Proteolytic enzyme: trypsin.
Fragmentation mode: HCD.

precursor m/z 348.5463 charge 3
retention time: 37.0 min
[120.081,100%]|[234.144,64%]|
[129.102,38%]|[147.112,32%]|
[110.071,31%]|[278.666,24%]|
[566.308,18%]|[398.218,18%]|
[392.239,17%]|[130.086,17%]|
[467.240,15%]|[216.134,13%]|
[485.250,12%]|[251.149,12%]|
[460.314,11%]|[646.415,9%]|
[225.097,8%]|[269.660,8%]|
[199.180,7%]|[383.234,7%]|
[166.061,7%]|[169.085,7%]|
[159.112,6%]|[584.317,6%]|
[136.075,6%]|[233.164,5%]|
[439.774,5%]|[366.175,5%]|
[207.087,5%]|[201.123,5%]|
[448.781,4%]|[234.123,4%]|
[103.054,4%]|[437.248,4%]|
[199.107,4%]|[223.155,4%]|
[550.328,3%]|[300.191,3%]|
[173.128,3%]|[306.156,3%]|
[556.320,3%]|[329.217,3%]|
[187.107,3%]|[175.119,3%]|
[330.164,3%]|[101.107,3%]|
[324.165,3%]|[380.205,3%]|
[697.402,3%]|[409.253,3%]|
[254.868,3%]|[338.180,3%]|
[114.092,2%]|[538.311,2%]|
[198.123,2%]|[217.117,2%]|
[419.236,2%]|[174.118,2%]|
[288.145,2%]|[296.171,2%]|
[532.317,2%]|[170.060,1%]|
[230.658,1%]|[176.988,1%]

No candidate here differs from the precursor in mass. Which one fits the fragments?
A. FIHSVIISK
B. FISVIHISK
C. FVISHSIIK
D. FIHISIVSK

Answer: A
In terms of matched b and y ions, the counts are 12 for A, 6 for B, 5 for C and 6 for D.

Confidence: 99%
Peak labels: 101.11 (imm K) | 110.07 (imm H) | 120.08 (imm F) | 129.10 (y1-H2O) | 130.09 (y1-NH3) | 147.11 (y1) | 159.11 (int SV-CO) | 173.13 (int IS-CO) | 174.12 (y3++) | 187.11 (int SV) | 201.12 (int IS) | 207.09 (int HS-H2O) | 216.13 (y2-H2O) | 217.12 (y2-NH3) | 223.16 (int IH-CO) | 225.10 (int HS) | 230.66 (y4++) | 233.16 (a2) | 234.12 (b4-H2O++) | 234.14 (y2) | 251.15 (int IH) | 300.19 (int SVI) | 306.16 (int HSV-H2O) | 324.17 (int HSV) | 329.22 (y3-H2O) | 338.18 (int IHS) | 380.21 (b3-H2O) | 383.23 (y7-H2O++) | 392.24 (y7++) | 398.22 (b3) | 437.25 (int IHSV) | 439.77 (y8-H2O++) | 448.78 (y8++) | 460.31 (y4) | 467.24 (b4-H2O) | 485.25 (b4) | 556.32 (a5) | 566.31 (b5-H2O) | 584.32 (b5) | 646.42 (y6) | 697.40 (b6)